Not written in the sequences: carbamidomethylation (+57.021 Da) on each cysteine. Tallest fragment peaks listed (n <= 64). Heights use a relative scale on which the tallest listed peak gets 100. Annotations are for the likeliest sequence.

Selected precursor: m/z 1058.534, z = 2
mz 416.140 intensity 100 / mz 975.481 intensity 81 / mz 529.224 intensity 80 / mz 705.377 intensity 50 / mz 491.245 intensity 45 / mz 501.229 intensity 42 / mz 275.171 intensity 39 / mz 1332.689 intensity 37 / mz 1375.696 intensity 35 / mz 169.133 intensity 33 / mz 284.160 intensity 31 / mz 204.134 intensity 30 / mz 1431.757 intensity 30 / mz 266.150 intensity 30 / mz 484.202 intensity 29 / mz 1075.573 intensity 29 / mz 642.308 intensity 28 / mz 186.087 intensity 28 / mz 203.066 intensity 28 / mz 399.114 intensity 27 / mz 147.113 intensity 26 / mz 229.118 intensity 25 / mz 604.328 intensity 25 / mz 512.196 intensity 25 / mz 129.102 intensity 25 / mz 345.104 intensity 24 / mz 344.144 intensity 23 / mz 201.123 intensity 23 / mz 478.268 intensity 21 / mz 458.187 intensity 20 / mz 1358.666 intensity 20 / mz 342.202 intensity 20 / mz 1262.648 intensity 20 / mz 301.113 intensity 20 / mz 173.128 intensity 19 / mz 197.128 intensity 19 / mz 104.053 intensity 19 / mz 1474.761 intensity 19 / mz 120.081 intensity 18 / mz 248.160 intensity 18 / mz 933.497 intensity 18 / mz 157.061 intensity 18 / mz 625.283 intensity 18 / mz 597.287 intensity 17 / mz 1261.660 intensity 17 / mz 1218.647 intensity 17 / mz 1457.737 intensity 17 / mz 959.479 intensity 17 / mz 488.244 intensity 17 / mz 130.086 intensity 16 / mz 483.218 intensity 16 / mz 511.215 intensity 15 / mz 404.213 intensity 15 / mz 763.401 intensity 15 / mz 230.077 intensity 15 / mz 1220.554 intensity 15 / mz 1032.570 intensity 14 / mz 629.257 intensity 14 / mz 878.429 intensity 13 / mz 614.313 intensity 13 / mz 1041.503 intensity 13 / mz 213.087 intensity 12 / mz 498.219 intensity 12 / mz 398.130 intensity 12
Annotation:
m/z 129.10: y1-H2O+
m/z 130.09: y1-NH3+
m/z 147.11: y1+
m/z 173.13: internal LS-CO
m/z 186.09: b2+
m/z 201.12: internal LS
m/z 204.13: y2+
m/z 229.12: internal DI
m/z 230.08: internal ND
m/z 275.17: y3+
m/z 301.11: b3+
m/z 342.20: internal DII
m/z 344.14: internal DDI
m/z 345.10: internal NDD
m/z 398.13: b4-H2O+
m/z 399.11: b4-NH3+
m/z 404.21: y4+
m/z 416.14: b4+
m/z 458.19: internal NDDI
m/z 491.25: y5+
m/z 501.23: a5+
m/z 511.22: b5-H2O+
m/z 512.20: b5-NH3+
m/z 529.22: b5+
m/z 604.33: y6+
m/z 614.31: a6+
m/z 625.28: b6-NH3+
m/z 642.31: b6+
m/z 705.38: y7+
m/z 959.48: y9-NH3+
m/z 1041.50: b9+
m/z 1075.57: y10+
m/z 1261.66: y11+
m/z 1358.67: y12-NH3+
m/z 1375.70: y12+
m/z 1457.74: y13-NH3+
m/z 1474.76: y13+
Peptide candidates: {"ANDDIIVNWVNR[Deamidated]TLSEAGK": 0.75, "ANDDIIVNWVN[Deamidated]RTLSEAGK": 0.20}
The site of the modification is ambiguous.
Protein: Plastin-3 (PLS3, P13797) | Taxon: Homo sapiens | Measured neutral mass: 2115.053 Da

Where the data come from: Sampled organism(s): Homo sapiens. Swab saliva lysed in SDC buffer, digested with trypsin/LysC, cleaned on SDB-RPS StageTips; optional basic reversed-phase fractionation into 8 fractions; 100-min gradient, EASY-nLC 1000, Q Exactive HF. Conditions of this sample: material: saliva; clinical group: healthy; fraction: 6. Proteolysis was carried out with trypsin. Fragmentation by HCD.